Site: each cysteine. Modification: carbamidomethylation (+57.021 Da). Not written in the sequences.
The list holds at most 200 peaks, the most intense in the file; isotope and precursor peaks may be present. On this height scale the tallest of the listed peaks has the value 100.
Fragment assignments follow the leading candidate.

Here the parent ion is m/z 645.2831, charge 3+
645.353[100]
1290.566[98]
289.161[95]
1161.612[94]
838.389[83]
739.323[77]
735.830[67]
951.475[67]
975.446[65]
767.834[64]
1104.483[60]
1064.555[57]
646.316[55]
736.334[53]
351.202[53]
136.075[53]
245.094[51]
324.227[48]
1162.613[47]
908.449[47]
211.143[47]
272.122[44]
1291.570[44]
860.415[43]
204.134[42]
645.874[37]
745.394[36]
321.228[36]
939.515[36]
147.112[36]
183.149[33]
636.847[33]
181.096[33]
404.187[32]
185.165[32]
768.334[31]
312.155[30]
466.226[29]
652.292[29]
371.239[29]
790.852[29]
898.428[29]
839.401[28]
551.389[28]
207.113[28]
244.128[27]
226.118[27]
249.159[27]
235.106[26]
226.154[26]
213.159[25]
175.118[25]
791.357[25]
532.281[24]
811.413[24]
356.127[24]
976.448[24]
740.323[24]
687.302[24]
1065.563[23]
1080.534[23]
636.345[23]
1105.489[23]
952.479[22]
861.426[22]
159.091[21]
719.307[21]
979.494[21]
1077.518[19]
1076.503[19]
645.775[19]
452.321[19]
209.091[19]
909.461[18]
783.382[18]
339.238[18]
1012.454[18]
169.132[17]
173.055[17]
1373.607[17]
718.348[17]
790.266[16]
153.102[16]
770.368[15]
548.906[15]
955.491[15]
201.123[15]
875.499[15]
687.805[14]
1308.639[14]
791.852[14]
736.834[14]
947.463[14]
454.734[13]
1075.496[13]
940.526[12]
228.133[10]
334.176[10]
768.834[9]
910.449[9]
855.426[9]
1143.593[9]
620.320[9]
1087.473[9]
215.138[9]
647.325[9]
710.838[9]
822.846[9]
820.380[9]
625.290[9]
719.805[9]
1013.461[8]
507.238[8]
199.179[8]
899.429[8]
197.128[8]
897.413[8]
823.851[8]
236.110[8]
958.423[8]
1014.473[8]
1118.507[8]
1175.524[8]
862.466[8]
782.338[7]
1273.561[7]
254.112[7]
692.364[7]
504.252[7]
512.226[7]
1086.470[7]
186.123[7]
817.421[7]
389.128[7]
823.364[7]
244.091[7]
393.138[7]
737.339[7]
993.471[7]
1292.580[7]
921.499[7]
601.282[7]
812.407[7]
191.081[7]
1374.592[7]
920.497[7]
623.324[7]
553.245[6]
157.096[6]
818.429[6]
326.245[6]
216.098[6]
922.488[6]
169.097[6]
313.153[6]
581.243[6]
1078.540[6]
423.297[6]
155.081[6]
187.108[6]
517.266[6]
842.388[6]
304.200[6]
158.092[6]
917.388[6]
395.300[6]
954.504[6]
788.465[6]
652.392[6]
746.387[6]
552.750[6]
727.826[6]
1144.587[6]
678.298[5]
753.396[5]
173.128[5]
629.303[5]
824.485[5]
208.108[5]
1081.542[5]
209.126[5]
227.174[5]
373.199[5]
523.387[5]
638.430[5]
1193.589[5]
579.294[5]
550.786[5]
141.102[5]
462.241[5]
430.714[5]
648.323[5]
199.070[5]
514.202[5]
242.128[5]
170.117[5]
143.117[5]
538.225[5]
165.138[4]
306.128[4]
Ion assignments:
175.118,y1 +R
289.161,y3 +GG
404.187,y4 +D
532.281,y5 +K
745.394,y7 +VN
373.199,y7(2+)
860.415,y8 +D
430.714,y8(2+)
975.446,y9 +D
1104.483,y10 +E
552.750,y10(2+)
1290.566,y11 +W
719.307,y12(2+) +M(+15.99)
767.834,y13(2+) +P
173.055,b2 +DG
272.122,b3 +V
158.092,y1-NH3
629.303,y6-NH3
958.423,y9-NH3
1086.470,y10-H2O
1087.473,y10-NH3
1373.607,y12-CH4SO
687.302,y12-CH4SO(2+)
735.830,y13-CH4SO(2+)
822.846,y14-H2O(2+)
254.112,b3-H2O
244.128,a3
790.266,int PM(+15.99)WEDD
159.091,W immonium
687.805,y12-CH4SO(2+) iso1
719.805,y12(2+) iso1
736.334,y13-CH4SO(2+) iso1
736.834,y13-CH4SO(2+) iso2
737.339,y13-CH4SO(2+) iso3
768.334,y13(2+) iso1
768.834,y13(2+) iso2
861.426,y8 iso1
976.448,y9 iso1
1105.489,y10 iso1
1291.570,y11 iso1
1292.580,y11 iso2
Top hit: DGVQPM(+15.99)WEDDVNKDGGR
Estimated confidence: almost certain, 99%
Alternative assignments: none in contention
Theoretical neutral mass: 1932.8272 Da; Explained intensity: 29%; Backbone bonds with an ion: 13 of 16; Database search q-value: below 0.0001; Source protein: EIF4E (MEDL_13119, A0A8S3QVG6); Protein's organism: Mytilus edulis; Neutral mass: 1932.827 Da

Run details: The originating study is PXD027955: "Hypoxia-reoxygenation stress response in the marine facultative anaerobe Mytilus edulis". Sample organism: Mytilus edulis. Experimental condition: material: digestive gland mitochondria; extract: phosphoprotein enrichment; treatment: normoxic control. Protein digestion was performed with trypsin. Note that the instrument was Q Exactive.